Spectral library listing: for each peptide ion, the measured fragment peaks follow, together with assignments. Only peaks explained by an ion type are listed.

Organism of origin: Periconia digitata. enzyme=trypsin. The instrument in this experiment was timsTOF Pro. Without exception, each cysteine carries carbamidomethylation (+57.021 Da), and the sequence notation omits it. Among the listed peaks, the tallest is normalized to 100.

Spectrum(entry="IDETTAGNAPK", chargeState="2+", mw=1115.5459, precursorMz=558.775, mz_values=np.array([201.122,429.245,502.244,542.243,658.346,759.395,870.426,888.436,1003.460]), intensity_values=np.array([6,14,6,11,69,96,7,100,86]), annotation=["a2","y4","y10++","b5-H2O","y7","y8","y9-H2O","y9","y10"])
Assignment confidence: 99%

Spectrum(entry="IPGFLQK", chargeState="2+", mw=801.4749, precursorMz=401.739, mz_values=np.array([275.166,302.144,318.180,387.236,388.250,415.229,535.318,543.289,575.317,592.340,689.391]), intensity_values=np.array([3,9,1,3,7,4,5,6,5,38,100]), annotation=["y2","internal PGF","internal GFL","a4","y3","b4","y4","internal PGFLQ","y5-NH3","y5","y6"])
Assignment confidence: 99%

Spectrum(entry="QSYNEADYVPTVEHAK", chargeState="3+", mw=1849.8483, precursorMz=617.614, mz_values=np.array([355.210,583.318,605.214,611.949,622.243,635.311,676.253,684.359,693.275,763.400,781.417,790.294,791.286,808.304,880.485,953.354,971.369,1052.435]), intensity_values=np.array([2,3,3,3,5,4,2,11,1,4,100,14,2,28,3,9,12,2]), annotation=["y3","y5","b5-NH3","precursor-NH3+++","b5","internal PTVEHA","b6-NH3","y6","b6","y7-H2O","y7","b7-H2O","b7-NH3","b7","y8","b8-H2O","b8","b9-H2O"])
Assignment confidence: 99%

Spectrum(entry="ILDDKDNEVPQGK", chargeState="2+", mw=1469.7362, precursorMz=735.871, mz_values=np.array([429.240,457.222,528.311,679.325,700.338,886.426,1014.509,1042.494,1244.581,1470.732]), intensity_values=np.array([5,2,1,2,1,3,1,5,6,100]), annotation=["y4","b4","y5","y12++","b6","y8","y9","b9","y11","precursor"])
Assignment confidence: 99%